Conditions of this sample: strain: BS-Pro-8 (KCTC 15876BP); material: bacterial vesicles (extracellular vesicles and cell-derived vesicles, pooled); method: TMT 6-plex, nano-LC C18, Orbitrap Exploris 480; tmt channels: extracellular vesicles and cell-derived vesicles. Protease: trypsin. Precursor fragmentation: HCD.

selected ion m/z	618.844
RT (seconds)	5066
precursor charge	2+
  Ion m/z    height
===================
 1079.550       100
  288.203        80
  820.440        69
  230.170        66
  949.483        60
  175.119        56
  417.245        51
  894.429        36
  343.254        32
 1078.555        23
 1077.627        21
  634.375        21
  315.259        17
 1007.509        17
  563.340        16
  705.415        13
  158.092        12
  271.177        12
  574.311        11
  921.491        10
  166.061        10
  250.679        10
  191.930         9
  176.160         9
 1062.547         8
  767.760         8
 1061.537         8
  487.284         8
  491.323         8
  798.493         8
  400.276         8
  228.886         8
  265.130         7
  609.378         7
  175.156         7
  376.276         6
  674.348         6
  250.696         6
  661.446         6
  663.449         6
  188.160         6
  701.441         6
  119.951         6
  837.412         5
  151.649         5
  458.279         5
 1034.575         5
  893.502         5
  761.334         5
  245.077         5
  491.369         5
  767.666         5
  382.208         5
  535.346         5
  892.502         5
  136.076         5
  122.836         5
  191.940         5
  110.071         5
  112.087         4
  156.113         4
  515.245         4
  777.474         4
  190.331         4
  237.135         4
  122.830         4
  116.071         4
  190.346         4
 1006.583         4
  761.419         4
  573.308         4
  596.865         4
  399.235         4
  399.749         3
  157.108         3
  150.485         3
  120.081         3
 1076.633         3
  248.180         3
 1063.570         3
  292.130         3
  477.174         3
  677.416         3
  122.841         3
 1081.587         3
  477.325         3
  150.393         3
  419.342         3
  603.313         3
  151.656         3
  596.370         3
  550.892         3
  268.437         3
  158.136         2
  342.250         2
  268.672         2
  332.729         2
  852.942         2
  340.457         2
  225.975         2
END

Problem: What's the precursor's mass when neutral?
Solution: 1235.673 Da, from (m/z − 1.00728) × 2.

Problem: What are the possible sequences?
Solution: [TMT6plex]-LGYAADELR
Probability: 99%

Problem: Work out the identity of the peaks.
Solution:
mz,ion
288.203,y2
820.440,b6
230.170,cleaved tag
949.483,b7
175.119,y1
417.245,y3
894.429,y8
343.254,b1
634.375,b4
315.259,a1
563.340,b3
705.415,b5
158.092,y1-NH3
271.177,y2-NH3
921.491,a7
400.276,b2
674.348,y6
837.412,y7
245.077,int DE
535.346,a3
136.076,imm. Y
112.087,imm. R-NH3
515.245,y4-NH3
399.235,y3-H2O
157.108,y1-H2O
292.130,int GYA
677.416,a5
603.313,y5

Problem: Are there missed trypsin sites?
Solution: Zero missed sites.

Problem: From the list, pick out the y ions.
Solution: y1, y2, y3, y5, y6, y7 and y8.